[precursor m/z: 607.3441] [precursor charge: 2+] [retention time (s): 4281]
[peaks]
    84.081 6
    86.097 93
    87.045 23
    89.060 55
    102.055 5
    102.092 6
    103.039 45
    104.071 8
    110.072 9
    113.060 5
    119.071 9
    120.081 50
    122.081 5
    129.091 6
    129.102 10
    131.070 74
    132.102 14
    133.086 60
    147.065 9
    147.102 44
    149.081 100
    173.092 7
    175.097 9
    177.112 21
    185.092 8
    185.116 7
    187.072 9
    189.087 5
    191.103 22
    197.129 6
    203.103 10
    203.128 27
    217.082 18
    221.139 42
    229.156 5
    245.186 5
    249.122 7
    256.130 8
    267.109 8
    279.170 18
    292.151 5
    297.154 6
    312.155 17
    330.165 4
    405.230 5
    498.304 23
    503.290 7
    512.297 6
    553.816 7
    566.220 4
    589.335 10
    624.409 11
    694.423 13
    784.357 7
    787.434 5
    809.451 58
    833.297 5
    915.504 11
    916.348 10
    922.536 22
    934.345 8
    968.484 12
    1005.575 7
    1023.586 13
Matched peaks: 86.097 (L/I immonium) | 102.055 (E immonium) | 173.092 (y2-H2O) | 191.103 (y2) | 292.151 (y3) | 312.155 (internal PVD) | 330.165 (internal DIT) | 405.230 (y4) | 498.304 (b4) | 503.290 (b9-H2O^2) | 512.297 (b9^2) | 553.816 (b10-H2O^2) | 694.423 (b6) | 809.451 (b7) | 922.536 (b8) | 1005.575 (b9-H2O) | 1023.586 (b9)
Best hit: REVLPVDITTA [0.99]
Modified residues: none
Calculated monoisotopic mass: 1212.6714 Da
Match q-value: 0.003
Measured neutral mass: 1212.674 Da
Order not fixed by the main ion series: R1-L4, P5-V6, T10-A11

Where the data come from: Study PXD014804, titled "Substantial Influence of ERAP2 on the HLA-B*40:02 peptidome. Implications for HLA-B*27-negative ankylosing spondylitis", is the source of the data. Species sampled: Homo sapiens. Conditions of this sample: strain: HMy2.C1R transfected with HLA-B*40:02; material: B lymphoblastoid cells; extract: HLA class I-bound peptides (W6/32 immunoaffinity, acid elution). Proteolytic digestion was not part of the sample preparation. Acquisition: HCD on Q Exactive.